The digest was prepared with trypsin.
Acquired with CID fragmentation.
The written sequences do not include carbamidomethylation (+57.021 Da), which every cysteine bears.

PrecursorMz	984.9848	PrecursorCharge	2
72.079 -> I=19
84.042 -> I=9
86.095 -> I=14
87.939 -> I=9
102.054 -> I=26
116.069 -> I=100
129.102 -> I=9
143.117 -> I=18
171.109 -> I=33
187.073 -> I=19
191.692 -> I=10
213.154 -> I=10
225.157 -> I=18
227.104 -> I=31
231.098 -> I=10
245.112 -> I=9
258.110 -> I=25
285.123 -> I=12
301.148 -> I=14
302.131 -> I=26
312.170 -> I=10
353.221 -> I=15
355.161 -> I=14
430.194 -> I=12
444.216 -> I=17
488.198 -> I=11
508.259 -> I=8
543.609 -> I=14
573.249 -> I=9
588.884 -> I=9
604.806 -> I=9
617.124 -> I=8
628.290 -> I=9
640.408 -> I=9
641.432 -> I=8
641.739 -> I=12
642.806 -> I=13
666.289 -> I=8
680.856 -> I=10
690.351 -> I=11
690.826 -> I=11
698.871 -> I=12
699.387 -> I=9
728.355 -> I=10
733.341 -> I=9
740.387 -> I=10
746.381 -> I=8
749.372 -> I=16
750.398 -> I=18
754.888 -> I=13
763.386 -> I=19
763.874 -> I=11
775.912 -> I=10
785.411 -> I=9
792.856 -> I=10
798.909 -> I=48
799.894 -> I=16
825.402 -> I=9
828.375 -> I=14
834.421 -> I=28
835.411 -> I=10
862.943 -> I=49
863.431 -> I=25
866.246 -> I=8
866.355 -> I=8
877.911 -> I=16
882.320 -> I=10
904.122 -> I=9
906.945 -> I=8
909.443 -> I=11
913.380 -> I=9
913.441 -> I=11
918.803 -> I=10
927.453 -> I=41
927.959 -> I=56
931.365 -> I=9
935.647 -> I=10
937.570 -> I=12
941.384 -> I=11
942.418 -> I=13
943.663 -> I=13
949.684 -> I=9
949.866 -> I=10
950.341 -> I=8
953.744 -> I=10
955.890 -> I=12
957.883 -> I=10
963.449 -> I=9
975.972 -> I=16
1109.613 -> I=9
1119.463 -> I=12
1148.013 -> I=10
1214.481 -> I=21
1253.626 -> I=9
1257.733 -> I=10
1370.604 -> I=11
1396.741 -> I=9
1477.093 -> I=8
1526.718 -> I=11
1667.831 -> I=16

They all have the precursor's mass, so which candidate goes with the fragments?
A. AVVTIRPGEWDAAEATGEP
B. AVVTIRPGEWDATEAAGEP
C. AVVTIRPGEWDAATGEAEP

Candidate B, AVVTIRPGEWDATEAAGEP. Matched b and y ion counts: 10 for A, 16 for B and 7 for C.

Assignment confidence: near certain, 99%
Fragment annotation:
116.069 → y1
927.959 → b18^2+ M+1
862.943 → b17^2+
798.909 → b15^2+
927.453 → b18^2+
171.109 → b2
227.104 → y2-H2O
834.421 → b16^2+
102.054 → immonium E
302.131 → y3
258.110 → internal-AGE
1214.481 → y12-H2O
763.386 → b14^2+
72.079 → immonium V
187.073 → internal-GE
143.117 → a2
444.216 → y5
1667.831 → b16
975.972 → p-H2O^2+
353.221 → b4-H2O
355.161 → y4-H2O
86.095 → immonium L/I
754.888 → b14-NH3^2+
698.871 → b13^2+
690.351 → b13-NH3^2+
231.098 → internal-TE
825.402 → b16-H2O^2+
640.408 → b6
1109.613 → b10
245.112 → y2
573.249 → y6
1396.741 → b13